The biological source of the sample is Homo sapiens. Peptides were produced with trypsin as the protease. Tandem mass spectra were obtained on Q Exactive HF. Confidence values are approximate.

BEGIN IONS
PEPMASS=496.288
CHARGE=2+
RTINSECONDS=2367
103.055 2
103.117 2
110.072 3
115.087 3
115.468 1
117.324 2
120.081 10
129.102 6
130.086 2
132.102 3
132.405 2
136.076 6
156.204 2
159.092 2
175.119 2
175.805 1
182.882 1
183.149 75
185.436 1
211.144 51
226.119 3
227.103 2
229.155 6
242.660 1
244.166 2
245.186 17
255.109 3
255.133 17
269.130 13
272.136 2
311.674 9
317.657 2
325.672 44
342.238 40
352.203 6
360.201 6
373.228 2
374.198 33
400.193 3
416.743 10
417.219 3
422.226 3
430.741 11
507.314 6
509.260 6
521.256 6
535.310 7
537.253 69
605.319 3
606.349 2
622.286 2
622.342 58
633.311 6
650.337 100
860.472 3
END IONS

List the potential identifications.
DRQHLPLI
Probability correct: 99%

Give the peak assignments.
110.07 [imm(H)], 132.10 [y1], 183.15 [int. LP-CO], 211.14 [int. LP], 245.19 [y2], 255.11 [b2-NH3], 269.13 [b4^2+], 272.14 [b2], 325.67 [b5^2+], 342.24 [y3], 374.20 [b6^2+], 400.19 [b3], 422.23 [b7-NH3^2+], 430.74 [b7^2+], 509.26 [a4], 535.31 [int. RQHL], 537.25 [b4], 622.34 [a5], 633.31 [b5-NH3], 650.34 [b5], 860.47 [b7]